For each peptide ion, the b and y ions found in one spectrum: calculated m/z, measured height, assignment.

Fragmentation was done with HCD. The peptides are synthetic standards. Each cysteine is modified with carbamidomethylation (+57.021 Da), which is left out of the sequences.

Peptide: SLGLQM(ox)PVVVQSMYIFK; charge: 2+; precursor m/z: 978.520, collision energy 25
147.113	6	y1
201.123	4	b2
258.145	17	b3
294.181	16	y2
371.229	10	b4
407.265	7	y3
499.287	18	b5
570.329	7	y4
646.323	31	b6
655.862	3	y11 2+
701.369	4	y5
729.380	10	y12 2+
743.376	3	b7
788.401	10	y6
793.409	16	y13 2+
842.444	7	b8
849.952	6	y14 2+
878.462	7	y15 2+
916.460	18	y7
941.512	8	b9
1015.528	27	y8
1040.581	3	b10
1114.597	14	y9
1168.639	3	b11
1213.665	6	y10
1310.718	100	y11
1386.712	3	b13
1457.753	24	y12
1585.812	6	y13

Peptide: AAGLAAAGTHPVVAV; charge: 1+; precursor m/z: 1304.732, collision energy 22
484.313	5	y5
621.372	17	y6
779.441	13	y8
821.426	100	b10
850.478	10	y9
921.515	6	y10
1017.548	23	b12
1116.616	45	b13
1162.658	7	y13
1187.653	42	b14

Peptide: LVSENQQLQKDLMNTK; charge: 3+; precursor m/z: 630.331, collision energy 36
147.113	100	y1
213.160	79	b2
248.160	76	y2
362.203	70	y3
493.244	44	y4
606.328	40	y5
721.355	52	y6
730.880	16	y12 2+
838.917	40	y14 2+
849.450	45	y7
977.508	33	y8
1090.593	47	y9
1218.651	11	y10

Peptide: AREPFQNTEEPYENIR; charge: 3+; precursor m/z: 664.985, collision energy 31
175.119	12	y1
288.203	5	y2
357.188	11	b3
365.188	6	b6 2+
396.206	38	y6 2+
402.246	12	y3
422.209	5	b7 2+
454.241	5	b4
472.733	8	b8 2+
531.289	17	y4
537.254	4	b9 2+
601.309	18	b5
694.352	14	y5
729.368	25	b6
791.405	100	y6
843.411	13	b7
883.405	11	y14 2+
920.447	30	y7
944.458	11	b8
1049.490	15	y8
1073.501	11	b9
1202.544	12	b10

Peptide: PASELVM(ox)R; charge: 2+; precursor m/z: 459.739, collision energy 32
169.097	91	b2
175.119	28	y1
256.129	23	b3
385.172	13	b4
421.223	19	y3
498.256	7	b5
534.307	24	y4
663.349	15	y5
750.381	100	y6
821.419	78	y7

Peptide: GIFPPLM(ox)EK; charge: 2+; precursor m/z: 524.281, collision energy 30
147.113	1	y1
171.113	16	b2
276.155	1	y2
317.167	5	y5 2+
318.181	7	b3
365.694	68	y6 2+
415.234	1	b4
423.191	2	y3
439.228	15	y7 2+
536.275	2	y4
633.328	50	y5
730.380	100	y6
877.449	14	y7